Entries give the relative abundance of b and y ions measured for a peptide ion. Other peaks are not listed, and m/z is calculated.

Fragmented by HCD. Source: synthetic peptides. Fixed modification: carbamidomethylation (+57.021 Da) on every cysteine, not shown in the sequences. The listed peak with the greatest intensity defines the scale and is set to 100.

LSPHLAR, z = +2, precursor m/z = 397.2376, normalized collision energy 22
201.123 8 b2
246.156 1 y2
248.653 7 y4^2+
297.180 100 y5^2+
340.696 13 y6^2+
359.240 4 y3
496.299 4 y4
593.352 23 y5
680.384 2 y6

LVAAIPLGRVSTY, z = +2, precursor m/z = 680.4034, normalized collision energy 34
182.081 1 y1
213.160 17 b2
283.129 1 y2
284.197 29 b3
355.234 30 b4
446.748 7 y8^2+
468.318 2 b5
682.352 4 y6
795.436 3 y7
892.489 100 y8
1005.573 8 y9
1076.610 5 y10
1147.647 12 y11

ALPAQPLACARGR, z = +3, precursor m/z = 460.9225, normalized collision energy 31
175.119 5 y1
185.128 9 b2
232.140 2 y2
282.181 2 b3
345.677 3 y6^2+
402.219 5 y7^2+
450.745 97 y8^2+
514.775 34 y9^2+
550.293 50 y10^2+
598.819 100 y11^2+
690.346 2 y6
900.483 5 y8

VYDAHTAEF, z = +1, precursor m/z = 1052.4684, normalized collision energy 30
378.166 26 b3
449.203 13 b4
586.262 100 b5
604.273 45 y5
675.310 14 y6
687.310 83 b6
758.347 35 b7
790.337 10 y7
887.389 43 b8

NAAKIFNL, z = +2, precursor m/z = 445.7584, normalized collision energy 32
132.102 91 y1
186.087 100 b2
246.145 52 y2
257.124 36 b3
385.219 45 b4
393.213 14 y3
498.303 52 b5
506.297 20 y4
634.392 32 y5
645.372 32 b6
705.429 82 y6

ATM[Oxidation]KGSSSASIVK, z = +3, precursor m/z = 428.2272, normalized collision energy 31
147.113 100 y1
173.092 34 b2
223.652 6 y4^2+
246.181 87 y2
259.171 6 y5^2+
296.642 6 b6^2+
302.687 4 y6^2+
320.127 4 b3
359.265 20 y3
446.297 88 y4
482.277 33 y10^2+
517.334 65 y5
555.795 72 y11^2+
592.276 13 b6
604.366 55 y6
606.319 53 y12^2+
679.308 4 b7
691.398 27 y7
766.340 5 b8
778.430 15 y8
835.452 60 y9
963.547 20 y10

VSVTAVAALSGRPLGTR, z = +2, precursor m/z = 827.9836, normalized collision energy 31
175.119 91 y1
187.108 18 b2
333.188 9 y3
387.224 18 b4
422.243 27 y8^2+
458.261 45 b5
543.325 100 y5
557.329 9 b6
628.366 18 b7
634.875 9 y13^2+
685.399 27 y14^2+
734.933 18 y15^2+
756.448 9 y7
778.449 27 y16^2+
812.488 18 b9
843.480 18 y8
956.564 9 y9
1027.601 18 y10
1098.638 36 y11
1112.642 55 b12
1480.848 36 b16

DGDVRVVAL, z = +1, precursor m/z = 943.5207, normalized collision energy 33
288.083 7 b3
387.151 4 b4
543.252 9 b5
557.377 2 y5
642.321 3 b6
656.445 100 y6
741.389 3 b7
812.426 6 b8
828.494 26 y8

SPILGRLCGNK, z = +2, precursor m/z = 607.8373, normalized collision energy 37
147.113 17 y1
185.092 64 b2
261.156 7 y2
298.176 41 b3
318.177 10 y3
411.260 7 b4
459.253 10 y8^2+
468.282 1 b5
478.208 8 y4
515.795 10 y9^2+
534.785 1 b10^2+
564.321 38 y10^2+
591.292 5 y5
624.383 10 b6
737.467 3 b7
747.393 4 y6
804.414 76 y7
897.497 5 b8
917.499 100 y8
954.519 7 b9
1030.583 50 y9
1068.562 13 b10
1127.635 3 y10

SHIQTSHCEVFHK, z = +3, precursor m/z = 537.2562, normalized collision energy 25
147.113 15 y1
225.098 63 b2
284.172 5 y2
338.182 19 b3
396.193 11 b7^2+
410.195 4 y6^2+
431.240 4 y3
466.241 4 b4
476.209 6 b8^2+
478.724 9 y7^2+
522.240 3 y8^2+
530.309 4 y4
540.730 9 b9^2+
567.289 3 b5
572.764 8 y9^2+
590.264 10 b10^2+
636.793 26 y10^2+
654.321 4 b6
659.351 6 y5
663.798 9 b11^2+
693.335 100 y11^2+
732.328 16 b12^2+
791.379 2 b7
819.382 14 y6
956.441 2 y7
1043.473 1 y8
1144.520 3 y9
1179.521 2 b10
1326.590 5 b11

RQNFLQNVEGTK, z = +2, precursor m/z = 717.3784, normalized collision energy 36
147.113 56 y1
248.160 34 y2
285.167 5 b2
305.182 79 y3
394.214 12 b6^2+
399.210 16 b3
434.225 40 y4
451.236 12 b7^2+
500.770 11 b8^2+
518.277 15 y9^2+
533.293 14 y5
546.278 41 b4
647.336 13 y6
659.362 66 b5
775.394 3 y7
787.421 65 b6
888.479 3 y8
901.464 100 b7
1000.532 28 b8
1129.575 51 b9
1149.590 3 y10
1186.596 29 b10
1287.644 9 b11

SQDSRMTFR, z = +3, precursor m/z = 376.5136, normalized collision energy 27
175.119 13 y1
216.098 9 b2
322.187 6 y2
355.692 2 y5^2+
399.208 79 y6^2+
423.235 9 y3
456.721 100 y7^2+
520.751 23 y8^2+
554.276 8 y4

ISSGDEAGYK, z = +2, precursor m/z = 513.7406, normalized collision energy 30
147.113 8 y1
201.123 30 b2
310.176 5 y2
367.198 14 y3
413.682 2 y8^2+
438.235 14 y4
567.277 11 y5
682.304 7 y6
739.326 21 y7
826.358 87 y8
913.390 100 y9